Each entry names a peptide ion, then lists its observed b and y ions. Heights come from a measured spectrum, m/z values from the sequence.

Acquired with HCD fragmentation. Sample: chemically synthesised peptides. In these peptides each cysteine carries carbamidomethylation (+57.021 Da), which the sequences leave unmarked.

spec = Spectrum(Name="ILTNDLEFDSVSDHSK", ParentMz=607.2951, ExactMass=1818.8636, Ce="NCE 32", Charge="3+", mz=[573.263, 1021.458, 759.363, 874.390, 1150.501, 227.175, 371.204, 797.355, 672.331, 234.145, 486.231, 1263.585, 1378.612, 557.293, 689.810, 746.831, 511.233, 147.113, 380.185, 632.296, 853.897, 328.223, 575.754, 799.420, 437.699, 670.377, 287.135, 336.669, 1492.655, 442.266], rel_int=[100, 88, 67, 66, 60, 59, 53, 36, 28, 20, 19, 17, 17, 16, 14, 14, 11, 10, 10, 10, 10, 6, 6, 5, 4, 4, 3, 3, 3, 2], annotation=["y5", "y9", "y7", "y8", "y10", "b2", "y3", "y14^2", "y6", "y2", "y4", "y11", "y12", "b5", "y12^2", "y13^2", "y9^2", "y1", "y7^2", "y11^2", "y15^2", "b3", "y10^2", "b7", "y8^2", "b6", "y5^2", "y6^2", "y13", "b4"])

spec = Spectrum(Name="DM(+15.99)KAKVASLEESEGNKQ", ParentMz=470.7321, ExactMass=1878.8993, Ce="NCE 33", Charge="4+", mz=[446.236, 147.076, 275.171, 545.284, 480.763, 575.278, 662.310, 263.070, 424.221, 609.805, 389.214, 462.202, 195.111, 331.659, 345.186, 590.297, 760.402, 380.705, 689.365, 847.434, 223.622, 391.165, 653.321, 791.353, 960.518, 1089.561], rel_int=[100, 54, 34, 29, 27, 22, 21, 20, 18, 18, 12, 9, 6, 6, 6, 6, 6, 5, 5, 5, 4, 4, 4, 4, 4, 2], annotation=["y4", "y1", "y2", "b10^2", "b9^2", "y5", "y6", "b2", "b8^2", "b11^2", "y3", "b4", "y3^2", "y6^2", "b6^2", "b5", "b7", "b7^2", "b6", "b8", "y4^2", "b3", "b12^2", "y7", "b9", "b10"])

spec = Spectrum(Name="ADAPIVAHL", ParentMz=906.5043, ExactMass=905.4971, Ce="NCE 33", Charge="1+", mz=[269.161, 340.198, 355.161, 439.266, 468.245, 567.314, 720.440, 638.351, 258.108, 775.410, 649.403], rel_int=[100, 45, 28, 23, 23, 22, 20, 18, 17, 14, 13], annotation=["y2", "y3", "b4", "y4", "b5", "b6", "y7", "b7", "b3", "b8", "y6"])

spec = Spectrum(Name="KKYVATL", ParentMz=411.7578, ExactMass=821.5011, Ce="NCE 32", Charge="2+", mz=[132.102, 233.150, 590.366, 257.197, 691.414, 519.329, 420.261, 346.211, 694.413], rel_int=[100, 66, 34, 22, 21, 15, 9, 5, 5], annotation=["y1", "y2", "b5", "b2", "b6", "b4", "b3", "b6^2", "y6"])

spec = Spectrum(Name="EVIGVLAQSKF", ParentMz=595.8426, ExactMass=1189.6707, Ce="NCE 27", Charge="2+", mz=[849.483, 693.393, 962.567, 229.118, 381.213, 580.309, 792.461, 481.787, 399.224, 509.272, 498.292, 166.086, 294.181, 342.202, 611.376, 682.413, 897.504, 810.472, 347.200, 396.734], rel_int=[100, 77, 65, 55, 48, 43, 19, 15, 14, 14, 12, 11, 9, 7, 4, 3, 3, 2, 1, 1], annotation=["y8", "y6", "y9", "b2", "y3", "y5", "y7", "y9^2", "b4", "y4", "b5", "y1", "y2", "b3", "b6", "b7", "b9", "b8", "y6^2", "y7^2"])

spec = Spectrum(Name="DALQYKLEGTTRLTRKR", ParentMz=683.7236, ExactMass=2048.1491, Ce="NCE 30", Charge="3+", mz=[811.478, 729.947, 875.508, 665.899, 187.071, 300.155, 544.836, 175.119, 428.214, 609.357, 591.277, 932.050, 938.026], rel_int=[100, 59, 59, 52, 37, 33, 30, 22, 19, 19, 7, 7, 7], annotation=["y13^2", "y12^2", "y14^2", "y11^2", "b2", "b3", "y9^2", "y1", "b4", "y10^2", "b5", "y15^2", "b16^2"])

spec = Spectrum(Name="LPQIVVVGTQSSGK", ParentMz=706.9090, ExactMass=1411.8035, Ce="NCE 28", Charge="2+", mz=[650.367, 339.203, 961.531, 664.326, 862.463, 763.394, 452.287, 551.355, 1074.615, 211.144, 1202.674, 749.492, 378.198, 607.305, 291.166, 601.841, 204.134, 506.257, 147.113, 806.513, 1299.727], rel_int=[100, 77, 68, 67, 64, 50, 47, 35, 29, 19, 17, 12, 11, 10, 7, 7, 6, 5, 3, 2, 1], annotation=["y13^2", "b3", "y10", "y7", "y9", "y8", "b4", "b5", "y11", "b2", "y12", "b7", "y4", "y6", "y3", "y12^2", "y2", "y5", "y1", "b8", "y13"])

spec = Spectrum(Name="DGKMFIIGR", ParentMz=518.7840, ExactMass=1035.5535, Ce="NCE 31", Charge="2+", mz=[736.417, 605.377, 461.271, 458.309, 432.191, 432.760, 345.224, 301.151, 232.140, 175.119, 579.260, 692.344, 805.428, 173.056, 864.512], rel_int=[100, 83, 35, 30, 27, 21, 20, 17, 12, 9, 8, 5, 3, 2, 2], annotation=["y6", "y5", "y8^2", "y4", "b4", "y7^2", "y3", "b3", "y2", "y1", "b5", "b6", "b7", "b2", "y7"])

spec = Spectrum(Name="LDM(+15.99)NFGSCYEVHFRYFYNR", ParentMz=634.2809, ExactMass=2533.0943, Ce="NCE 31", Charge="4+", mz=[797.383, 949.426, 715.852, 651.331, 601.796, 877.399, 633.286, 533.267, 920.915, 614.279, 229.118, 1022.960, 682.309, 175.119, 490.197, 1079.981, 376.154, 401.533, 459.733, 637.265, 434.556, 531.925, 694.286, 762.357, 599.294], rel_int=[100, 97, 81, 62, 56, 53, 41, 34, 34, 30, 23, 22, 20, 17, 16, 16, 12, 9, 8, 8, 6, 6, 5, 5, 3], annotation=["y11^2", "y14^2", "y10^2", "y9^2", "y8^2", "y12^2", "y14^3", "y7^2", "y13^2", "y13^3", "b2", "y15^2", "y15^3", "y1", "b4", "y16^2", "b3", "y8^3", "y6^2", "b5", "y9^3", "y11^3", "b6", "y5", "y4"])

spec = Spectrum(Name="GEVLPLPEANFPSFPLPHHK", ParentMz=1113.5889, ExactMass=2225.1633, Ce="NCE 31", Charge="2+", mz=[286.140, 1059.573, 1617.817, 809.412, 518.283, 187.071, 728.420, 1827.954, 914.481, 496.277, 284.172, 1206.642, 1391.722, 399.224, 1320.685, 609.361, 875.489, 962.521, 865.954, 971.023, 1730.901, 1520.765, 421.231, 696.365, 1020.536], rel_int=[100, 66, 58, 54, 41, 38, 36, 35, 24, 19, 15, 15, 13, 12, 11, 7, 7, 7, 6, 6, 5, 4, 3, 3, 1], annotation=["b3", "y9", "y14", "y14^2", "y4", "b2", "y6", "y16", "y16^2", "b5", "y2", "y10", "y12", "b4", "y11", "b6", "y7", "y8", "y15^2", "y17^2", "y15", "y13", "y3", "y12^2", "b10"])

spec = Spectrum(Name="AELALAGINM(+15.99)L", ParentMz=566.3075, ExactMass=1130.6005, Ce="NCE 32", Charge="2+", mz=[201.087, 314.171, 393.180, 385.208, 279.137, 132.102, 634.323, 747.407, 818.444, 563.286, 626.351, 498.292], rel_int=[100, 98, 48, 47, 45, 32, 22, 21, 18, 16, 14, 11], annotation=["b2", "b3", "y3", "b4", "y2", "y1", "y6", "y7", "y8", "y5", "b7", "b5"])